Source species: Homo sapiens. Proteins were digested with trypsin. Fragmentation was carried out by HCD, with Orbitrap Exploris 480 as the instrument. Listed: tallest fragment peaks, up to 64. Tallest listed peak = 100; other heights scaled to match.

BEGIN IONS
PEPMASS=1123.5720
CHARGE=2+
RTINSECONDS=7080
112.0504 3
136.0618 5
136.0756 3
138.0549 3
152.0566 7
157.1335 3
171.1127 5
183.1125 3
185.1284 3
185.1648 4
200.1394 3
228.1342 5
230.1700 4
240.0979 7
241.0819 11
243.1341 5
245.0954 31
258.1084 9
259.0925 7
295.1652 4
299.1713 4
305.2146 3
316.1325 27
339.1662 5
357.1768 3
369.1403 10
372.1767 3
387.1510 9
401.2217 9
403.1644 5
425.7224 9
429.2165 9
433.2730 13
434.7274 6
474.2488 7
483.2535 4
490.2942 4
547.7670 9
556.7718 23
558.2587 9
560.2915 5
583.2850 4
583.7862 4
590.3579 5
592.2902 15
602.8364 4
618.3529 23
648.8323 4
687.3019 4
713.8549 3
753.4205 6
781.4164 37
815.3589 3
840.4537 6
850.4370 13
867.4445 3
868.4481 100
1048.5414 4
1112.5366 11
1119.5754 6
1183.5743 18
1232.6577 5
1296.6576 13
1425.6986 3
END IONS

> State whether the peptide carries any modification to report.
Yes, record a TMTpro tag on the N-terminus and oxidation on M7.

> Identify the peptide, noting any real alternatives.
[TMTpro]-QGQYSPM[Oxidation]AIEEQVAVIY (90%); or [TMTpro]-QGQYSP[Oxidation]MAIEEQVAVIY (5%)

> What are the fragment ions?
868.4481  b5
781.4164  b4
245.0954  PM[Oxidation] internal
316.1325  PM[Oxidation]A internal
618.3529  b3
1183.5743  b8
433.2730  b1
850.4370  b5-H2O
1296.6576  b9
1112.5366  b7
241.0819  EE-H2O internal
369.1403  EEQ-H2O internal
429.2165  PM[Oxidation]AI internal
558.2587  PM[Oxidation]AIE internal
387.1510  EEQ internal
258.1084  EQ internal
240.0979  EQ-H2O internal
259.0925  EE internal
1119.5754  b8-CH4SO
753.4205  a4
840.4537  a5
171.1127  VA internal
403.1644  SPM[Oxidation]A internal
1232.6577  b9-CH4SO
243.1341  IE internal
590.3579  a3
228.1342  QV internal
339.1662  EQV-H2O internal
1048.5414  b7-CH4SO
299.1713  QVA internal
490.2942  b2
295.1652  y2
687.3019  PM[Oxidation]AIEE internal
157.1335  AI-CO internal
136.0756  imm. Y
357.1768  EQV internal
185.1284  AI internal
372.1767  IEE internal
1425.6986  b10
200.1394  QV-CO internal
305.2146  tag ion

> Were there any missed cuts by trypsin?
No missed sites.